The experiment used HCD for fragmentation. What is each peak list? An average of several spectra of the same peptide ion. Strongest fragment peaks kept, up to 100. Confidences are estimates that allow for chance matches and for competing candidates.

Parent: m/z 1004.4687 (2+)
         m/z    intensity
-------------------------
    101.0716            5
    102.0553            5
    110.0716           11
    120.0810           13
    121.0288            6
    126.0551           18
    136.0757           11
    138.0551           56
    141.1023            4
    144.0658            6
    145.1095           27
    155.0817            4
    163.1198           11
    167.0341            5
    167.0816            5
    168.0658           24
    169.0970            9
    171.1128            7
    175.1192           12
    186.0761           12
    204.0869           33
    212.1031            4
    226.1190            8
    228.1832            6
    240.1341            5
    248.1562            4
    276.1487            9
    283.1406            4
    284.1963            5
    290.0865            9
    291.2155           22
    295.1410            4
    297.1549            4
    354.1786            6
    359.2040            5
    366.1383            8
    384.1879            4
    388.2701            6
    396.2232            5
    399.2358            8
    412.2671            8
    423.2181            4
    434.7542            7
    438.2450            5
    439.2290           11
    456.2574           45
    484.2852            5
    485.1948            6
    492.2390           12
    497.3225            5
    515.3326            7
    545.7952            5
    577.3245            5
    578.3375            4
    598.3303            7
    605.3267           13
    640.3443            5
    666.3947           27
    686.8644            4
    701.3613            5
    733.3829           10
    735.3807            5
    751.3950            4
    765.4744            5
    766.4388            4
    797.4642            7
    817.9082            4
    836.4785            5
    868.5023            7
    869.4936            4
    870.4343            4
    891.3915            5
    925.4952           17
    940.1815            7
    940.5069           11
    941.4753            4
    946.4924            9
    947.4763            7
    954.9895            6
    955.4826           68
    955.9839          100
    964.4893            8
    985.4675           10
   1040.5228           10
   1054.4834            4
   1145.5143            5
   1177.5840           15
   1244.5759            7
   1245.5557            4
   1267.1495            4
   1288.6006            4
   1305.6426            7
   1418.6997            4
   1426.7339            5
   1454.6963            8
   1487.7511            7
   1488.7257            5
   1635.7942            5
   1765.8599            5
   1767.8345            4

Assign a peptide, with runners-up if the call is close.
(itraq4)-MFS(ph)LQHDC(cam)VPLPPSR 99%

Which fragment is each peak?
101.0716 [immonium Q]; 110.0716 [immonium H]; 120.0810 [immonium F]; 145.1095 [tag ion]; 175.1192 [y1]; 248.1562 [a1]; 276.1487 [b1]; 359.2040 [y3]; 423.2181 [b2]; 438.2450 [y4-H2O]; 439.2290 [y4-NH3]; 456.2574 [y4]; 492.2390 [b3-H3PO4]; 605.3267 [b4-H3PO4]; 666.3947 [y6]; 701.3613 [y12-NH3^2]; 733.3829 [b5-H3PO4]; 817.9082 [y14-H3PO4^2]; 870.4343 [b6-H3PO4]; 925.4952 [y8]; 955.4826 [precursor-H3PO4^2]; 955.9839 [precursor-H3PO4^2+i]; 985.4675 [b7-H3PO4]; 1040.5228 [y9]; 1145.5143 [b8-H3PO4]; 1177.5840 [y10]; 1244.5759 [b9-H3PO4]; 1288.6006 [y11-NH3]; 1305.6426 [y11]; 1454.6963 [b11-H3PO4]; 1487.7511 [y13-H3PO4]

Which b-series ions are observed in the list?
b1 and b2.

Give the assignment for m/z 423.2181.
What appears at m/z 423.2181 is b2, namely the first 2 residues (MF), charge 1+.

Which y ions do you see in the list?
y1, y3, y4, y6, y8, y9, y10 and y11.